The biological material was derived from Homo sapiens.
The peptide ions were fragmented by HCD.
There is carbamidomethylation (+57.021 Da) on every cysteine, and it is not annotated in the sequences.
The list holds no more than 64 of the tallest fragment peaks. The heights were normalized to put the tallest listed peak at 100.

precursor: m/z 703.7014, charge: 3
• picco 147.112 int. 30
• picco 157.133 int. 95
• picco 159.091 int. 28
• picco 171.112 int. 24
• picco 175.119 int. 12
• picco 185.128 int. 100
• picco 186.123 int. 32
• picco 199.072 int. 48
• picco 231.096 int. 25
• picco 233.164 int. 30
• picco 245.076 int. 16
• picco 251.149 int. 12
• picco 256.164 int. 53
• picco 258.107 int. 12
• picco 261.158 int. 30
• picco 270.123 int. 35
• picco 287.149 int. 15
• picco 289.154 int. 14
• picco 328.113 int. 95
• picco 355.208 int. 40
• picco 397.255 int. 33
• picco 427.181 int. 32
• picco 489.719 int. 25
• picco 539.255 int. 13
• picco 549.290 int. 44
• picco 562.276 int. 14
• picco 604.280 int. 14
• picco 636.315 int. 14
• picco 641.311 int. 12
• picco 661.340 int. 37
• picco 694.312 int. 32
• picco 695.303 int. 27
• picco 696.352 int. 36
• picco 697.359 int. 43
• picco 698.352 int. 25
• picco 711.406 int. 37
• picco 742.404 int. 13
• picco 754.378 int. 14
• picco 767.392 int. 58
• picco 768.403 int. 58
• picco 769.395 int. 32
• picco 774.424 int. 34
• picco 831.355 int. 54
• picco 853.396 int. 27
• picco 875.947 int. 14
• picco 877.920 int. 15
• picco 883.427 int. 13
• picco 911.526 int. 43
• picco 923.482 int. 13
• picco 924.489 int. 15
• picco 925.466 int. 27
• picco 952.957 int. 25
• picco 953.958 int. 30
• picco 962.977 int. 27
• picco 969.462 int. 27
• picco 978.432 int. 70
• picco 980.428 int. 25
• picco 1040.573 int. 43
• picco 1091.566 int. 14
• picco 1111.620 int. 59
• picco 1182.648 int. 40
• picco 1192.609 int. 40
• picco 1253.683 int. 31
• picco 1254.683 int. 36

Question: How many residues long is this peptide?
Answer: It contains 20 residues.

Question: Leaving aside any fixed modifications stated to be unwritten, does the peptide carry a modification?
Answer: Negative.

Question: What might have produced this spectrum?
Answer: ALAVDEQEAAAESLSNLHLK
How sure: confident, 99%

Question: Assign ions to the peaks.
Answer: b2 (185.128), a2 (157.133), y10 (1111.620), b3 (256.164), y9 (1040.573), y8 (911.526), y11 (1182.648), y6 (711.406), y12 M+1 (1254.683), y3 (397.255), y12 (1253.683), y1 (147.112), y18++ (962.977), y16++ (877.920)

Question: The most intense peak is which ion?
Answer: For m/z 185.128, the assignment is b2: the first 2 residues (AL), charge 1+.

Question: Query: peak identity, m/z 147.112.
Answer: Assignment for m/z 147.112: y1, i.e. the last residue (K), charge 1+.

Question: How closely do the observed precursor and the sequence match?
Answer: Using the theoretical m/z of 703.6989, one obtains an error of +3.5 ppm.